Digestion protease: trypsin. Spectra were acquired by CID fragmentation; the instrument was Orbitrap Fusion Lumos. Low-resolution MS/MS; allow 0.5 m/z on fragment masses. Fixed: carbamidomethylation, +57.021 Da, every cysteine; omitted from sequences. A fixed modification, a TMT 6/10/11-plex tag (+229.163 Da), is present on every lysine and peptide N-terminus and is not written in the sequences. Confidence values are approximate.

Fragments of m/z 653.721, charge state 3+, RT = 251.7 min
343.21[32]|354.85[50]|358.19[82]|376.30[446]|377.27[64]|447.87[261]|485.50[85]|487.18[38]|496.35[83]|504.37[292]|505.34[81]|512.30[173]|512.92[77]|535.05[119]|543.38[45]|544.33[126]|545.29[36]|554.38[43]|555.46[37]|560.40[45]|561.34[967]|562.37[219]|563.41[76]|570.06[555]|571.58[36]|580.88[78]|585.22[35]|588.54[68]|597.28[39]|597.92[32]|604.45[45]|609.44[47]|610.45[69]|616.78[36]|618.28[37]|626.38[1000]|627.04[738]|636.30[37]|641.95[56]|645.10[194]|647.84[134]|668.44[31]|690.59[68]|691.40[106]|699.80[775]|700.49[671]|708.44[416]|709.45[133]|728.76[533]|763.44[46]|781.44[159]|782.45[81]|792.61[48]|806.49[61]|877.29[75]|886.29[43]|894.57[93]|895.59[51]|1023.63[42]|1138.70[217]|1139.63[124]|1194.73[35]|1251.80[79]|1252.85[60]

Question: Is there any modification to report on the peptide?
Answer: No.

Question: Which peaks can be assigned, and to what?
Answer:
y1 376.30
y2 504.37
y3 561.34
y4 708.44
y4²⁺ 354.85
b1 343.21
b4 668.44
b5 781.44
b6 894.57
b6²⁺ 447.87
b7 1023.63
b7²⁺ 512.30
b8 1138.70
b8²⁺ 570.06
b9 1251.80
b9²⁺ 626.38
b10²⁺ 699.80
b11²⁺ 728.76
b12²⁺ 792.61
y1-H2O 358.19
y3-H2O 543.38
y3-NH3 544.33
y8-H2O²⁺ 580.88
b5-H2O 763.44
y4-NH3 or b10-H2O²⁺ 691.40
precursor-H2O³⁺ 647.84
y1 13C 377.27
y2 13C 505.34
y3-NH3 13C 545.29
y3 13C 562.37
y4 13C 709.45
b5 13C 782.45
b6 13C 895.59
b8 13C 1139.63
b9 13C 1252.85

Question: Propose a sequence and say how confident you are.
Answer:
1. LPDLLLEDLFGQK, 99%